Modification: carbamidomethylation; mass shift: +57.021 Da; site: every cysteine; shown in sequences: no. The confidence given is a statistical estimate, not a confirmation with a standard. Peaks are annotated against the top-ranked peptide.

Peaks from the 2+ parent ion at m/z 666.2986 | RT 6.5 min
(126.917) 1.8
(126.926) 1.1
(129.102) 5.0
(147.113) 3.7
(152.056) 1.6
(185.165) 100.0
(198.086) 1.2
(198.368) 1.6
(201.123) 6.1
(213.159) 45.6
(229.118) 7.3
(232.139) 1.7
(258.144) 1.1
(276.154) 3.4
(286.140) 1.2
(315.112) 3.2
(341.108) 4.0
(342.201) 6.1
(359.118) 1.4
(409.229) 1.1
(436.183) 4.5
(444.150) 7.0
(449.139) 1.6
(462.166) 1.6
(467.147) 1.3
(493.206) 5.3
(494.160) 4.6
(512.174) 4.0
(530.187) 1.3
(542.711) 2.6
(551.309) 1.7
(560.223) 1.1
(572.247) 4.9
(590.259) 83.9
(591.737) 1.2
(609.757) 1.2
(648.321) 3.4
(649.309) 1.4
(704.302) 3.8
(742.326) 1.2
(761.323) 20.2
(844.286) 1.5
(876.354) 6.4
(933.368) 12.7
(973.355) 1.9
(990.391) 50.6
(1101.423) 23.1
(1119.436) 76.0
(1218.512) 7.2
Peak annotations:
m/z 129.102: y1-H2O
m/z 147.113: y1
m/z 185.165: a2
m/z 201.123: int(VE-CO)
m/z 213.159: b2
m/z 229.118: int(VE)
m/z 258.144: y2-H2O
m/z 276.154: y2
m/z 286.140: int(VEG)
m/z 315.112: int(PGC)
m/z 342.201: b3
m/z 359.118: int(EGGD)
m/z 436.183: y3
m/z 444.150: int(PGCE)
m/z 493.206: y4
m/z 560.223: y11^2
m/z 572.247: y5-H2O
m/z 590.259: y5
m/z 609.757: y12^2
m/z 704.302: y6
m/z 742.326: b8
m/z 761.323: y7
m/z 876.354: y8
m/z 933.368: y9
m/z 973.355: y10-NH3
m/z 990.391: y10
m/z 1101.423: y11-H2O
m/z 1119.436: y11
m/z 1218.512: y12
Sequences that fit: {"IVEGGDGNPGCEK": 0.99}
Mods: only the fixed ones | Calculated mass: 1330.5823 Da | Matched intensity: 92% | Bond coverage: 12 of 12 | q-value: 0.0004 | Peptide ends: one end was not made by the enzyme

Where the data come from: The peptides come from proteins digested with trypsin. Fragmentation = HCD.